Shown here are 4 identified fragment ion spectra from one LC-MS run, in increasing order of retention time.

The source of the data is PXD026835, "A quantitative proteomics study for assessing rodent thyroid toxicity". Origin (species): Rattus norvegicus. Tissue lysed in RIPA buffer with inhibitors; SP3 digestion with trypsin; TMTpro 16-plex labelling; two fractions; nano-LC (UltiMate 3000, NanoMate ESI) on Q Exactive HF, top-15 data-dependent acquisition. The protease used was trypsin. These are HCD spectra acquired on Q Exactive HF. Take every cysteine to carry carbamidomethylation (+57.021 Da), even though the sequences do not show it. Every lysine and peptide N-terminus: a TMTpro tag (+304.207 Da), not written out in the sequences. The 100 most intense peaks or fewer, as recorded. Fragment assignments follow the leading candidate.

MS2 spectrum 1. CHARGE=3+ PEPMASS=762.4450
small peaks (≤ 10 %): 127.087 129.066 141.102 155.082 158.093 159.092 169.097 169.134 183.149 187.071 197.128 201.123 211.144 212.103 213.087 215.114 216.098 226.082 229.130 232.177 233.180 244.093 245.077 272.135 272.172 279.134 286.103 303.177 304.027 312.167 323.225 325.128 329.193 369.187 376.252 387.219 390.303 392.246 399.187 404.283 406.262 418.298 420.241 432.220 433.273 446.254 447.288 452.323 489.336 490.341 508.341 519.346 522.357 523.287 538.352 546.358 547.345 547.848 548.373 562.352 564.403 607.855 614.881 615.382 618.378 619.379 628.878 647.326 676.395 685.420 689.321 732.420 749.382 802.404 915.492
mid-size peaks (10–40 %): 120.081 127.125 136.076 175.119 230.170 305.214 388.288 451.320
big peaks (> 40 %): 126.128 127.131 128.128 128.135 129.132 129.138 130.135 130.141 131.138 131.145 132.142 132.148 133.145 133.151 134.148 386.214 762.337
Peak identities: 175.119 y(1); 329.193 y(3); 386.214 y(4); 689.321 y(7); 802.404 y(8); 915.492 y(9); 418.298 b(1); 547.345 b(4)²⁺; 628.878 b(5)²⁺; 685.420 b(6)²⁺; 158.093 y(1)-NH3; 215.114 y(2)-NH3; 312.167 y(3)-NH3; 369.187 y(4)-NH3; 390.303 a(1); 212.103 internal GPG; 676.395 internal KEN; 136.076 immonium Y; 305.214 tag ion; 126.128 reporter; 127.125 reporter; 127.131 reporter; 128.128 reporter; 128.135 reporter; 129.132 reporter; 129.138 reporter; 130.135 reporter; 130.141 reporter; 131.138 reporter; 131.145 reporter; 132.142 reporter; 132.148 reporter; 133.145 reporter; 133.151 reporter; 134.148 reporter; 387.219 y(4) iso1; 547.848 b(4)²⁺ iso1
Rank 1: LKENYILLSTDGPGR isolated at M+1
Confidence in the match: 99%
Other contenders: none
Modified residues: only the fixed ones
Chemical formula: C90[13C]14H172N22[15N]4O30
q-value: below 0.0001
Measured neutral mass: 2284.313 Da (M+1 peak)
Residues whose order the peaks leave open: K2-N4, S9-D11, P13-G14

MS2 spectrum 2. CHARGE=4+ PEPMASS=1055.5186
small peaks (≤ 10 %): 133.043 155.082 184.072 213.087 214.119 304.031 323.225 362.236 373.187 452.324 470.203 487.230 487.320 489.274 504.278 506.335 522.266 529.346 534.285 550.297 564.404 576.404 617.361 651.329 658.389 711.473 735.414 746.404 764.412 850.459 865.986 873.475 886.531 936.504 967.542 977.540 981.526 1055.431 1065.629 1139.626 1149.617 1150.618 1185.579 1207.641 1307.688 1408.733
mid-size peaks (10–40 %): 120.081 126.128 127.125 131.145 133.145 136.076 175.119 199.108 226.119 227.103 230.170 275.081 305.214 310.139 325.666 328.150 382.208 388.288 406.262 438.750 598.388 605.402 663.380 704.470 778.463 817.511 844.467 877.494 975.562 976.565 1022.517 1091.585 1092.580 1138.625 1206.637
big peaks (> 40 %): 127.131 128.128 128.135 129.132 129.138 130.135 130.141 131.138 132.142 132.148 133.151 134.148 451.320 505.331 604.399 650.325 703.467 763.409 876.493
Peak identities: 175.119 y(1); 504.278 y(4); 617.361 y(5); 746.404 y(6); 1022.517 y(8); 1185.579 y(9); 865.986 y(11)²⁺; 406.262 b(1); 505.331 b(2); 604.399 b(3); 703.467 b(4); 817.511 b(5); 977.540 b(6); 1091.585 b(7); 487.320 b(2)-H2O; 576.404 a(3); 310.139 internal PET-H2O; 328.150 internal PET; 120.081 immonium F; 133.043 immonium C(cam); 136.076 immonium Y; 305.214 tag ion; 126.128 reporter; 127.125 reporter; 127.131 reporter; 128.128 reporter; 128.135 reporter; 129.132 reporter; 129.138 reporter; 130.135 reporter; 130.141 reporter; 131.138 reporter; 131.145 reporter; 132.142 reporter; 132.148 reporter; 133.145 reporter; 133.151 reporter; 134.148 reporter; 506.335 b(2) iso1; 605.402 b(3) iso1; 704.470 b(4) iso1; 1092.580 b(7) iso1
Rank 1: TVVVNCNPETVSTDFDECDKLYFEELSLER isolated at M+2
Confidence in the match: 98%
Other contenders: none
Modified residues: only the fixed ones
Chemical formula: C171[13C]14H288N40[15N]4O63S2
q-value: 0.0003
Measured neutral mass: 4218.045 Da (M+2 peak)
Residues whose order the peaks leave open: P8-D19, K20-L21, F23-E24, S27-E29

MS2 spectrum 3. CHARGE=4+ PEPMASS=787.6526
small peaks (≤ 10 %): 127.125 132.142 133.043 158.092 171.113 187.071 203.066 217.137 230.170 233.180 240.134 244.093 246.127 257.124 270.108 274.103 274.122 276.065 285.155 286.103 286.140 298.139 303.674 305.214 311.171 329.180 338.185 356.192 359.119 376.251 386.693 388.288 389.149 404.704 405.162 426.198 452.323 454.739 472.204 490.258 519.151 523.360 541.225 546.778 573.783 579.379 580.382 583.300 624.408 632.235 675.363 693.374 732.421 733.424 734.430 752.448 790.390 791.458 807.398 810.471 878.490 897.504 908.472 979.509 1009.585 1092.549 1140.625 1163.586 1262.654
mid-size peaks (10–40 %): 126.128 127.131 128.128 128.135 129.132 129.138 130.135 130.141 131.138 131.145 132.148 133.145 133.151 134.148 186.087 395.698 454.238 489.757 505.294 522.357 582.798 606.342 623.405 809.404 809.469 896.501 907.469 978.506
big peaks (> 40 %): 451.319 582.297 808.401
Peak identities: 451.319 y(1); 522.357 y(2); 623.405 y(3); 752.448 y(4); 809.469 y(5); 896.501 y(6); 1009.585 y(7); 1140.625 y(8); 376.251 b(1); 505.294 b(2); 606.342 b(3); 693.374 b(4); 808.401 b(5); 907.469 b(6); 978.506 b(7); 1092.549 b(8); 1163.586 b(9); 1262.654 b(10); 791.458 y(5)-H2O; 878.490 y(6)-H2O; 675.363 b(4)-H2O; 790.390 b(5)-H2O; 158.092 internal AN-CO; 171.113 internal VA; 186.087 internal AN; 187.071 internal AD; 203.066 internal SD; 244.093 internal DGA; 246.127 internal CI-CO; 257.124 internal ANA; 274.103 internal SGE; 274.122 internal CI; 276.065 internal DC; 285.155 internal VAN; 286.140 internal DVA; 356.192 internal VANA; 359.119 internal DGAD; 389.149 internal DCI; 405.162 internal CIM; 133.043 immonium C(cam); 305.214 tag ion; 126.128 reporter; 127.125 reporter; 127.131 reporter; 128.128 reporter; 128.135 reporter; 129.132 reporter; 129.138 reporter; 130.135 reporter; 130.141 reporter; 131.138 reporter; 131.145 reporter; 132.142 reporter; 132.148 reporter; 133.145 reporter; 133.151 reporter; 134.148 reporter; 452.323 y(1) iso1; 523.360 y(2) iso1; 624.408 y(3) iso1; 809.404 b(5) iso1; 810.471 y(5) iso1; 897.504 y(6) iso1; 908.472 b(6) iso1; 979.509 b(7) iso1
Rank 1: AETSDVANAVLDGADCIMLSGETAK isolated at M+1
Confidence in the match: 99%
Other contenders: none
Modified residues: only the fixed ones
Chemical formula: C119[13C]14H222N30[15N]4O48S2
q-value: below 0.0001
Measured neutral mass: 3146.581 Da (M+1 peak)
Residues whose order the peaks leave open: L11-I17

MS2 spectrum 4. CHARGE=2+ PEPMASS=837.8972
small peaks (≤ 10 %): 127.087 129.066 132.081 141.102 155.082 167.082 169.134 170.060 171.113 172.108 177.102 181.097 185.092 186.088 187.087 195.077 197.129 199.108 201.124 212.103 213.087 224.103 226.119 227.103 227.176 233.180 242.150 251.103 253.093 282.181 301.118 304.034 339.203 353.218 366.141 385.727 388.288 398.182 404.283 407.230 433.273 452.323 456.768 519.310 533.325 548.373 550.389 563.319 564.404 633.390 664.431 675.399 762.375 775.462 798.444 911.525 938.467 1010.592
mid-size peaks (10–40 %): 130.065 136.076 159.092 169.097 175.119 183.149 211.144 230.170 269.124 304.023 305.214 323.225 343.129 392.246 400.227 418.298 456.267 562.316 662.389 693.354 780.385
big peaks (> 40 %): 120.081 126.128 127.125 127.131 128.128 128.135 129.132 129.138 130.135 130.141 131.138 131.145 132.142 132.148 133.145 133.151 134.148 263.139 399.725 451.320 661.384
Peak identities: 263.139 y(2); 392.246 b(1); 693.354 b(3); 780.385 b(4); 762.375 b(4)-H2O; 120.081 immonium F; 159.092 immonium W; 305.214 tag ion; 126.128 reporter; 127.125 reporter; 127.131 reporter; 128.128 reporter; 128.135 reporter; 129.132 reporter; 129.138 reporter; 130.135 reporter; 130.141 reporter; 131.138 reporter; 131.145 reporter; 132.142 reporter; 132.148 reporter; 133.145 reporter; 133.151 reporter; 134.148 reporter
Rank 1: SWDSWQGFNPF
Confidence in the match: 98%
Other contenders: none
Modified residues: only the fixed ones
Chemical formula: C74[13C]7H104N16[15N]2O21
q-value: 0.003
Measured neutral mass: 1673.780 Da
Residues whose order the peaks leave open: W2-D3, W5-N9, P10-F11